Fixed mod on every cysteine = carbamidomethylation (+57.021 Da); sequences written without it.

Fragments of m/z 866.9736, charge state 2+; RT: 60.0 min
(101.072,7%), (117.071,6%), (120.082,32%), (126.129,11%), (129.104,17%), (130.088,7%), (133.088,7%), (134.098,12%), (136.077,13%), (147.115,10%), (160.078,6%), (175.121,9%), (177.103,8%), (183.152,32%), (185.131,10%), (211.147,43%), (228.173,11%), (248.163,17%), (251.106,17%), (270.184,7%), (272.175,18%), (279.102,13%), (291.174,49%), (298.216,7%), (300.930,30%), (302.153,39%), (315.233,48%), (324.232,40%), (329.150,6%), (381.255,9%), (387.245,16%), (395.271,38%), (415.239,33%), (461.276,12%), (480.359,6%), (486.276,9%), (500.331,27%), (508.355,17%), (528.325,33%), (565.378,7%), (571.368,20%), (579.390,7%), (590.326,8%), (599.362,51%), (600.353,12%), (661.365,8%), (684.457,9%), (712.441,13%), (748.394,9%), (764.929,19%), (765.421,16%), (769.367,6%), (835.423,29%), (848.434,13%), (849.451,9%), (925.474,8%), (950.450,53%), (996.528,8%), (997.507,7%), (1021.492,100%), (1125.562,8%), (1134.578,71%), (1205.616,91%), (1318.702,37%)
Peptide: GFPLLAIADSSAENVTK (99%)
Modified residues: none | Chemical formula: C77H125N19O26 | Theoretical neutral mass: 1731.9043 Da | Backbone bonds with an ion: 14 of 16 | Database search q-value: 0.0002 | Source protein: Acyl-CoA synthetase (RAK27_14900, A0AAW9JZ88) | Protein positions: 228-244 | Order not fixed by the main ion series: G1-F2, N14-V15
Ions assigned: 147.115 (y1), 248.163 (y2), 461.276 (y4), 590.326 (y5), 661.365 (y6), 748.394 (y7), 835.423 (y8), 950.450 (y9), 1021.492 (y10), 1134.578 (y11), 1205.616 (y12), 1318.702 (y13), 764.929 (y15++), 302.153 (b3), 415.239 (b4), 528.325 (b5), 599.362 (b6), 712.441 (b7), 129.104 (y1-H2O), 130.088 (y1-NH3), 177.103 (a2), 387.245 (a4), 500.331 (a5), 571.368 (a6), 684.457 (a7), 183.152 (int PL-CO), 185.131 (int LA), 211.147 (int PL), 298.216 (int LLA), 324.232 (int PLL), 395.271 (int PLLA), 508.355 (int PLLAI), 579.390 (int PLLAIA), 120.082 (imm(F))

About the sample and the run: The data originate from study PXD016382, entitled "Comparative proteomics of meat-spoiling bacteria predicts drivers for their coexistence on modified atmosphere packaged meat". The digesting enzyme was trypsin. The instrument was Q Exactive HF-X, and the fragmentation method was HCD.